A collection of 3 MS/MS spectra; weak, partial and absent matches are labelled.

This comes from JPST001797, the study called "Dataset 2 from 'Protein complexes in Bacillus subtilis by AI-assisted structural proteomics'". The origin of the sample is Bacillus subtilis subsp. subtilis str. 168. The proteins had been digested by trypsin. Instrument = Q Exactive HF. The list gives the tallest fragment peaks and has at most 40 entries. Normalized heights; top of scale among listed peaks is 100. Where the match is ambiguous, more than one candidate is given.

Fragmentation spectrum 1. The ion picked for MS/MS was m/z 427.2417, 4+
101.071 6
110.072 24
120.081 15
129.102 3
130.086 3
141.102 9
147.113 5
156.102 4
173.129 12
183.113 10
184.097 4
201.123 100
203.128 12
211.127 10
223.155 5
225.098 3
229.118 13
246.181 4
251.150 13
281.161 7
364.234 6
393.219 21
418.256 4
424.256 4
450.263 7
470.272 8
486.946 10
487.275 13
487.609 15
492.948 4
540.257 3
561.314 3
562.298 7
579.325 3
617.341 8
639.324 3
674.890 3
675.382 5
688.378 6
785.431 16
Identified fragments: 101.07 (immonium Q) | 110.07 (immonium H) | 120.08 (immonium F) | 129.10 (y1-H2O) | 130.09 (y1-NH3) | 147.11 (y1) | 201.12 (a2) | 223.16 (int IH-CO) | 225.10 (int SH) | 229.12 (b2) | 246.18 (y2) | 251.15 (int IH) | 364.23 (int LIH) | 393.22 (y7++) | 450.26 (y12+++) | 470.27 (y4) | 492.95 (y13+++) | 540.26 (int PAFSH) | 617.34 (y5) | 639.32 (int PAFSHV) | 674.89 (y12++) | 688.38 (y6) | 785.43 (y7)
Match: DLQSLIHLPAFSHVK picked at isotope +1
Confidence in the match: 0.99
PTMs: none | Calculated monoisotopic mass: 1703.9359 Da | Backbone bonds with an ion: 8 of 14 | Measured neutral mass: 1704.938 Da (M+1 peak)

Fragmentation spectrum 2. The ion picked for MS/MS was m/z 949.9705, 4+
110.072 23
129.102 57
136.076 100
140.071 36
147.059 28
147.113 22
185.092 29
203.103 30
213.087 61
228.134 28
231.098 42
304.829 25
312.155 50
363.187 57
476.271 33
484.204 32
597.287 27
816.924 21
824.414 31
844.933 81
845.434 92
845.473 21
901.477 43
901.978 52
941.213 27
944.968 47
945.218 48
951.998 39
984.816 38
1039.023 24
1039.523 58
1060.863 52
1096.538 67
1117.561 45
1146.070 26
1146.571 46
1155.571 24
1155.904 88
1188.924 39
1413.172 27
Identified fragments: 110.07 (immonium H) | 129.10 (y1-H2O) | 136.08 (immonium Y) | 147.11 (y1) | 203.10 (a2) | 213.09 (b2-H2O) | 228.13 (int LN) | 231.10 (b2) | 312.16 (b3-H2O) | 363.19 (y3) | 476.27 (y4) | 484.20 (b5-H2O) | 597.29 (b6-H2O) | 824.41 (b8-H2O) | 844.93 (y16++) | 845.43 (y16++ isotope) | 845.47 (y7) | 901.48 (y17++) | 901.98 (y17++ isotope) | 944.97 (precursor-NH3++++) | 945.22 (precursor-NH3++++ isotope) | 952.00 (y18++) | 984.82 (y27+++) | 1039.02 (y19++) | 1039.52 (y19++ isotope) | 1096.54 (y20++) | 1146.07 (y21++) | 1146.57 (y21++ isotope) | 1155.57 (y32+++) | 1155.90 (y32+++ isotope)
Match: ETVDGLNIKPDGTYVDC[+71.0371]TLGGAGHSTYLLQQLSEK picked at isotope +3
Confidence in the match: 0.90
Measured neutral mass: 3795.853 Da (M+3 peak)

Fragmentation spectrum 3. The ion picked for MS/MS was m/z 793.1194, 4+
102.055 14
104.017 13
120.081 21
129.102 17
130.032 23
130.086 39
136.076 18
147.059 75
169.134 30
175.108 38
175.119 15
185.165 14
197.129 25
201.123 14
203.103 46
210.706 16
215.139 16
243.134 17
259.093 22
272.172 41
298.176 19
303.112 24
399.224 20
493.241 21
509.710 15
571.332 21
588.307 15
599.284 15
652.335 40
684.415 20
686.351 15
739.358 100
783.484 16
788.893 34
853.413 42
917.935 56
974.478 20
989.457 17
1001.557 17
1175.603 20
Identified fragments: 102.06 (immonium E) | 169.13 (int PV-CO) | 175.11 (a2) | 175.12 (y1) | 197.13 (int PV) | 201.12 (int VT) | 203.10 (b2) | 215.14 (int LE-CO) | 243.13 (int LE) | 259.09 (int EE) | 272.17 (y2) | 298.18 (int TPV) | 303.11 (int C[+71.0371]GA) | 399.22 (b4) | 493.24 (y13+++) | 571.33 (y5) | 588.31 (y10++) | 599.28 (int PVTWD) | 652.34 (y12++) | 684.42 (y6) | 686.35 (b6) | 739.36 (y13++) | 783.48 (y7) | 788.89 (y14++) | 853.41 (y15++) | 917.94 (y16++) | 974.48 (y17++) | 1001.56 (y9) | 1175.60 (y10)
Match: TTPVTWDMNC[+71.0371]LEEVC[+71.0371]GAC[+71.0371]SMVINGKPR picked at isotope +2
Confidence in the match: 0.80
Competing matches: TTPVTWDMN[+0.9840]C[+71.0371]LEEVC[+71.0371]GAC[+71.0371]SMVINGKPR picked at isotope +1 (0.10)
The 1 Da shift has two readings: isotope or deamidation.
Measured neutral mass: 3168.448 Da (M+2 peak)